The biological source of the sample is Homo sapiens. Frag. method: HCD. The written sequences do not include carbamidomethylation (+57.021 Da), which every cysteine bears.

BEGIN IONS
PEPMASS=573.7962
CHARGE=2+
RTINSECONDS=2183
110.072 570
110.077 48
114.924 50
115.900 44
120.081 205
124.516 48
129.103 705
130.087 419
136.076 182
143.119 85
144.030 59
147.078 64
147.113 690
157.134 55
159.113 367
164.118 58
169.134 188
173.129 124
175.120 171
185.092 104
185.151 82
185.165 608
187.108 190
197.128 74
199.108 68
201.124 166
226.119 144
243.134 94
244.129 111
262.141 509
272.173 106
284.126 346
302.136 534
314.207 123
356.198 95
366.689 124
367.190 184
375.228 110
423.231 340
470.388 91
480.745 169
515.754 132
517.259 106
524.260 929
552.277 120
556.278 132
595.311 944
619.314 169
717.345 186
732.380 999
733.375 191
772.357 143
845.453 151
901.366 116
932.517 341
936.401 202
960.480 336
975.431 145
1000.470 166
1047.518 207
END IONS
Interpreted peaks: y1 +K at 147.11, y2 +D at 262.14, y3 +I at 375.23, y5 +GY at 595.31, y6^2 +H at 366.69, y7 +L at 845.45, y7^2 at 423.23, y8 +D at 960.48, y8^2 at 480.75, y9 +S at 1047.52, y9^2 at 524.26, b2 +VS at 187.11, b3 +D at 302.14, b5 +LH at 552.28, b7 +GY at 772.36, b9 +ID at 1000.47, y1-18 at 129.10, y1-17 at 130.09, y2-18 at 244.13, y9-17^2 at 515.75, b3-18 at 284.13, a2 at 159.11, immonium H at 110.07, immonium Y at 136.08
Sequences that fit:
* VSDLHGYIDK (secure)
Calculated monoisotopic mass: 1145.5717 Da
Precursor mass error: +5.4 ppm
Bonds covered: 8 of 9
Protein match: Probable guanine nucleotide exchange factor MCF2L2 (MCF2L2, Q86YR7)
Protein's organism: Homo sapiens
Observed mass: 1145.578 Da